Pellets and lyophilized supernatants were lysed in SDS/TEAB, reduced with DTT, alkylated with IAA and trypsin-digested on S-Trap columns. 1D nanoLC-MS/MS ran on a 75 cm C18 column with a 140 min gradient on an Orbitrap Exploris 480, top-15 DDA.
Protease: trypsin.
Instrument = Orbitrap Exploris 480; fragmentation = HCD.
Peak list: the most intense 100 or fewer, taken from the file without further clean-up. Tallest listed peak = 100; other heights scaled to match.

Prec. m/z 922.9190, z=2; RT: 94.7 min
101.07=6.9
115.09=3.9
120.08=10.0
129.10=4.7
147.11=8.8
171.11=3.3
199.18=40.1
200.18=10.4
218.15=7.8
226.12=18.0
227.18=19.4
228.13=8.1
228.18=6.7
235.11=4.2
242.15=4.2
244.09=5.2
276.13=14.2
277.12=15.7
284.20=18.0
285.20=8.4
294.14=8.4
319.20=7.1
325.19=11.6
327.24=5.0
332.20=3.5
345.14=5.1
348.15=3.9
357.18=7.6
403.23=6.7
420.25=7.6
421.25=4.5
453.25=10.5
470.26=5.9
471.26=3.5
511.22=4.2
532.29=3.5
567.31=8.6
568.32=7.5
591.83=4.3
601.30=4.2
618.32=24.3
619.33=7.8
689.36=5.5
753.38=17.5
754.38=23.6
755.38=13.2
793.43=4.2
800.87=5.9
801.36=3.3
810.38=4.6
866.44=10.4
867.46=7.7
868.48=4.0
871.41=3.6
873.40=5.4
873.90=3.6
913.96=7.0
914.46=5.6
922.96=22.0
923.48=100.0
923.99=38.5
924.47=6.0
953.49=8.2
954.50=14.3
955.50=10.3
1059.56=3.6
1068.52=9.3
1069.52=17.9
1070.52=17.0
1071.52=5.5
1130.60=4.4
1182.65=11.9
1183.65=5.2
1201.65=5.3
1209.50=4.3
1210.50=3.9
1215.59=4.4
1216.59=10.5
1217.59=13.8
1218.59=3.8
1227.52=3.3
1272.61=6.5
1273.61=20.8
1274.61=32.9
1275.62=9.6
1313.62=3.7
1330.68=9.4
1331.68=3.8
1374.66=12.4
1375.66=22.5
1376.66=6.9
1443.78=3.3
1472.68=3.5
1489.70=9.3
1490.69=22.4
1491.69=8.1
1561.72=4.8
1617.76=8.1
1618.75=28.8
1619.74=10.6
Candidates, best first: {"AYFEASEGAETAPQVQF": "highly likely"}
Molecular formula: C83H117N19O29
Intensity explained: 11%
Bonds covered: 5 of 16
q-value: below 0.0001
Neutral mass: 1843.823 Da
Order not fixed by the main ion series: A1-Y2, F3-E4, A5-T11, P13-V15, Q16-F17
Peak assignments: y2 +QF (294.14) | y5 +PQV (618.32) | y6 +A (689.36) | b2 +AY (235.11) | b4 +FE (511.22) | b12 (1227.52) | y2-H2O (276.13) | y2-NH3 (277.12) | y5-NH3 (601.30) | b12-H2O (1209.50) | Q immonium (101.07) | F immonium (120.08) | y5 iso1 (619.33) | b12-H2O iso1 (1210.50)
Likely co-fragmented peptide: LLGADTGFDSIGEFTTAK (2+, m/z 921.96): y1 (147.11) | y2 (218.15) | b2 (227.18) | b3 (284.20) | y3 (319.20) | y4 (420.25) | b5 (470.26) | y5 (567.31) | y7 (753.38) | y9 (953.49) | y10 (1068.52) | y11 (1215.59) | y12 (1272.61)